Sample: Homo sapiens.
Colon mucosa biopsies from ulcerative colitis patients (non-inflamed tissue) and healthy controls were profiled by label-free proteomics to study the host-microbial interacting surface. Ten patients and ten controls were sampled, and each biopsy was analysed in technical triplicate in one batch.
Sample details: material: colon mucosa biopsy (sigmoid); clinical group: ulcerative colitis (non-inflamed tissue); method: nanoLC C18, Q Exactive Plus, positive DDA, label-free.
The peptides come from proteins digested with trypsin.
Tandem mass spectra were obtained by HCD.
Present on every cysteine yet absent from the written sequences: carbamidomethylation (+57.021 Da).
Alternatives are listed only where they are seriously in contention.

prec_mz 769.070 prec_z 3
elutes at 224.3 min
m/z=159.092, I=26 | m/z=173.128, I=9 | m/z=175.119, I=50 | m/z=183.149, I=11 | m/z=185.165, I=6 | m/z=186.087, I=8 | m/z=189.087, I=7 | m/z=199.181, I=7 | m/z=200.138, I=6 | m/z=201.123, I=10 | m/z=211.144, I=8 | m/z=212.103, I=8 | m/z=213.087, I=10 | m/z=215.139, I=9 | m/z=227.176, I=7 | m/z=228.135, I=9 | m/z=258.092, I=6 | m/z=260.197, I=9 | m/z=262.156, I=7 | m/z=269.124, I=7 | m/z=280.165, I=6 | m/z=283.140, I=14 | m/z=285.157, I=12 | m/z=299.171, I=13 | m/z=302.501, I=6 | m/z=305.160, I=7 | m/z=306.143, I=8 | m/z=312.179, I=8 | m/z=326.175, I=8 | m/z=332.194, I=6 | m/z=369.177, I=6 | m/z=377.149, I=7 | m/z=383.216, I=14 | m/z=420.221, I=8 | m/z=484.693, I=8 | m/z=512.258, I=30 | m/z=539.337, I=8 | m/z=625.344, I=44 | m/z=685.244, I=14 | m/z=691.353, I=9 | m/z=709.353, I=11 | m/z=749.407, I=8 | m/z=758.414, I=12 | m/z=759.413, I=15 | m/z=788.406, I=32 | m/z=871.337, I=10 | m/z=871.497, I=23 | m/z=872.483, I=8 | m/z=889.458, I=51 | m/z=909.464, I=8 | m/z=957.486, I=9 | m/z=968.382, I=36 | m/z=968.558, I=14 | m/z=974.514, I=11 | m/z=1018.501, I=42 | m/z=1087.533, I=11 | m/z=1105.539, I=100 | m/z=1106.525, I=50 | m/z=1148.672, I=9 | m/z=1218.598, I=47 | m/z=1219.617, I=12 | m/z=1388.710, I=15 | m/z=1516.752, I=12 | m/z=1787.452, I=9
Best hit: TGFRQ(deam)VVQGLLSETYLEAHR
Confidence in the match: low
Alternatives: TGFRQVVQ(deam)GLLSETYLEAHR (very low)
Positional isomers that this scan does not fully resolve.
Protein: DNA replication licensing factor MCM7 (MCM7, P33993) | Position in protein: 283-302
Peak assignments (first sequence):
m/z=159.092, I=26, annotation=unknown | m/z=173.128, I=9, annotation=int(LS-CO) | m/z=175.119, I=50, annotation=y1 | m/z=183.149, I=11, annotation=unknown | m/z=185.165, I=6, annotation=unknown | m/z=186.087, I=8, annotation=int(QG) | m/z=189.087, I=7, annotation=unknown | m/z=199.181, I=7, annotation=int(LL-CO) | m/z=200.138, I=6, annotation=int(VQ-CO) | m/z=201.123, I=10, annotation=int(LS) | m/z=211.144, I=8, annotation=unknown | m/z=212.103, I=8, annotation=unknown | m/z=213.087, I=10, annotation=unknown | m/z=215.139, I=9, annotation=unknown | m/z=227.176, I=7, annotation=int(LL) | m/z=228.135, I=9, annotation=int(VQ) | m/z=258.092, I=6, annotation=unknown | m/z=260.197, I=9, annotation=unknown | m/z=262.156, I=7, annotation=unknown | m/z=269.124, I=7, annotation=unknown | m/z=280.165, I=6, annotation=unknown | m/z=283.140, I=14, annotation=unknown | m/z=285.157, I=12, annotation=int(VQG) | m/z=299.171, I=13, annotation=int(QGL) | m/z=302.501, I=6, annotation=unknown | m/z=305.160, I=7, annotation=unknown | m/z=306.143, I=8, annotation=b3 | m/z=312.179, I=8, annotation=y2 | m/z=326.175, I=8, annotation=unknown | m/z=332.194, I=6, annotation=unknown | m/z=369.177, I=6, annotation=unknown | m/z=377.149, I=7, annotation=unknown | m/z=383.216, I=14, annotation=y3 | m/z=420.221, I=8, annotation=unknown | m/z=484.693, I=8, annotation=unknown | m/z=512.258, I=30, annotation=y4 | m/z=539.337, I=8, annotation=unknown | m/z=625.344, I=44, annotation=y5 | m/z=685.244, I=14, annotation=unknown | m/z=691.353, I=9, annotation=unknown | m/z=709.353, I=11, annotation=unknown | m/z=749.407, I=8, annotation=unknown | m/z=758.414, I=12, annotation=unknown | m/z=759.413, I=15, annotation=b14^2+ | m/z=788.406, I=32, annotation=y6 | m/z=871.337, I=10, annotation=unknown | m/z=871.497, I=23, annotation=unknown | m/z=872.483, I=8, annotation=unknown | m/z=889.458, I=51, annotation=y7 | m/z=909.464, I=8, annotation=unknown | m/z=957.486, I=9, annotation=b9-NH3 | m/z=968.382, I=36, annotation=unknown | m/z=968.558, I=14, annotation=unknown | m/z=974.514, I=11, annotation=b9 | m/z=1018.501, I=42, annotation=y8 | m/z=1087.533, I=11, annotation=y9-H2O | m/z=1105.539, I=100, annotation=y9 | m/z=1106.525, I=50, annotation=unknown | m/z=1148.672, I=9, annotation=unknown | m/z=1218.598, I=47, annotation=y10 | m/z=1219.617, I=12, annotation=unknown | m/z=1388.710, I=15, annotation=y12 | m/z=1516.752, I=12, annotation=y13 | m/z=1787.452, I=9, annotation=unknown